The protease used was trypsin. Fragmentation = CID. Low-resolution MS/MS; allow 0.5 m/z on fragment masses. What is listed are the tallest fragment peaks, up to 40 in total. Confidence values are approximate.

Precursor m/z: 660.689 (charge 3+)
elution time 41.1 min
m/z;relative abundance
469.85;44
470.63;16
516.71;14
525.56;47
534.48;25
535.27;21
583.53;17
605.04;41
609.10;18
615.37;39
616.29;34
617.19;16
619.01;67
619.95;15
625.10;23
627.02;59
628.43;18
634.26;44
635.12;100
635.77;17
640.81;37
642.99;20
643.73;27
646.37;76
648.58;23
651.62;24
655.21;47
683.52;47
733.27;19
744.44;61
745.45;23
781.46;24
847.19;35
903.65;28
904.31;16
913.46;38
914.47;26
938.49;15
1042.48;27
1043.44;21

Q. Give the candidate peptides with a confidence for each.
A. TLREQGVEEH[Carbamidomethyl]ETLLLR - 90%

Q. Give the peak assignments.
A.
615.37  y5
744.44  y6
938.49  y7
469.85  y7++
534.48  y8++
648.58  y10++
627.02  y15+++
628.43  b5
913.46  b8
1042.48  b9
619.01  b10++
683.52  b11++
847.19  b14++
903.65  b15++
781.46  b13-H2O++
745.45  y6 isotope
914.47  b8 isotope
1043.44  b9 isotope

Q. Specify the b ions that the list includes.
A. b5, b8, b9, b10, b11, b14 and b15.